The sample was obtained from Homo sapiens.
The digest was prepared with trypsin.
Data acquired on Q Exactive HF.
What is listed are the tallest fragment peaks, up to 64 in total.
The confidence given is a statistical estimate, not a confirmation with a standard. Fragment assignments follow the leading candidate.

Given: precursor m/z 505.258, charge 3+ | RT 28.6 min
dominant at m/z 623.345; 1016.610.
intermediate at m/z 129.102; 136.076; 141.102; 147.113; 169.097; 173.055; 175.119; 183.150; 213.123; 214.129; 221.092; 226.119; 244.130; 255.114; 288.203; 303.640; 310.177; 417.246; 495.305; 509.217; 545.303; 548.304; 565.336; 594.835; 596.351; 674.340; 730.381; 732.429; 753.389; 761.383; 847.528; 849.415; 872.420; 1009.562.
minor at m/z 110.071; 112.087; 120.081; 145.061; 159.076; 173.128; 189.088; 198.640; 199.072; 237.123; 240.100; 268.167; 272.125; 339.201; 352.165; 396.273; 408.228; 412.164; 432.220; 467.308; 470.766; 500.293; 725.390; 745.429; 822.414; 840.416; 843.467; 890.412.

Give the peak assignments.
288.203 (y2+ +RL), 417.246 (y3+ +E), 545.303 (y4+ +Q), 674.340 (y5+ +E), 761.383 (y6+ +S), 890.412 (y7+ +E), 214.129 (b2+ +GR), 495.305 (b5+ +PLA), 753.389 (b7+ +EE), 840.416 (b8+ +S), 872.420 (y7-H2O+), 822.414 (b8-H2O+), 467.308 (a5+), 725.390 (a7+), 112.087 (immonium R-NH3)

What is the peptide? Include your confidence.
- GRPLAEESEQERL | 0.99

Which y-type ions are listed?
y2, y3, y4, y5, y6 and y7.

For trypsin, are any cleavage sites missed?
1, located after R12.

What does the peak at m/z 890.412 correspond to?
m/z 890.412 is labelled y7+, which refers to the last 7 residues (ESEQERL), charge 1+.

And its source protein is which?
Solute carrier family 35 member F6 (SLC35F6, Q8N357), residues 347 to 359.